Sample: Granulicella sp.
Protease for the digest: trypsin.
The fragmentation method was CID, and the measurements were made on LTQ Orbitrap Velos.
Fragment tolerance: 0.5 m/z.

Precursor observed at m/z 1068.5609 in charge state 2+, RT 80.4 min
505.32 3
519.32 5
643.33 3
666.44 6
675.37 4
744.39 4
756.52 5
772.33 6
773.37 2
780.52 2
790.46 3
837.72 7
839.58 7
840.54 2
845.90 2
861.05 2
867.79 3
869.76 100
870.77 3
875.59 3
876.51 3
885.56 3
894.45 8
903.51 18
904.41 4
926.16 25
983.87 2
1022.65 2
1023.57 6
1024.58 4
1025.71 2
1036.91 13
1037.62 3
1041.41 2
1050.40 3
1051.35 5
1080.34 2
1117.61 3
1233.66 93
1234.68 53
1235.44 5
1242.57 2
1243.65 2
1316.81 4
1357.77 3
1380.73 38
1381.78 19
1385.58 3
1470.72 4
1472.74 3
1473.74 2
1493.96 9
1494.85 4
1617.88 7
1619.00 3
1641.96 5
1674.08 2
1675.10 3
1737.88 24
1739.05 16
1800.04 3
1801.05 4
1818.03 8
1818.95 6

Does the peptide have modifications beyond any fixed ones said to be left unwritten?
Yes, the peptide is modified: oxidation on M8.

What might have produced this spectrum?
  AVDLPFLM(ox)PIEDIFSISGR | firm

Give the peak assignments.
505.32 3 ?
519.32 5 y5
643.33 3 b6
666.44 6 y6
675.37 4 ?
744.39 4 ?
756.52 5 b7
772.33 6 ?
773.37 2 ?
780.52 2 ?
790.46 3 ?
837.72 7 ?
839.58 7 ?
840.54 2 ?
845.90 2 ?
861.05 2 ?
867.79 3 ?
869.76 100 y15^2
870.77 3 ?
875.59 3 a8
876.51 3 ?
885.56 3 b8-H2O
894.45 8 y8
903.51 18 b8
904.41 4 b8+i
926.16 25 y16^2
983.87 2 ?
1022.65 2 ?
1023.57 6 y9
1024.58 4 y9+i
1025.71 2 ?
1036.91 13 ?
1037.62 3 ?
1041.41 2 ?
1050.40 3 ?
1051.35 5 ?
1080.34 2 ?
1117.61 3 ?
1233.66 93 y11
1234.68 53 y11+i
1235.44 5 ?
1242.57 2 b11
1243.65 2 ?
1316.81 4 ?
1357.77 3 b12
1380.73 38 y12
1381.78 19 y12+i
1385.58 3 ?
1470.72 4 b13
1472.74 3 ?
1473.74 2 ?
1493.96 9 y13
1494.85 4 y13+i
1617.88 7 b14
1619.00 3 b14+i
1641.96 5 ?
1674.08 2 ?
1675.10 3 ?
1737.88 24 y15
1739.05 16 y15+i
1800.04 3 b16-H2O
1801.05 4 ?
1818.03 8 b16
1818.95 6 b16+i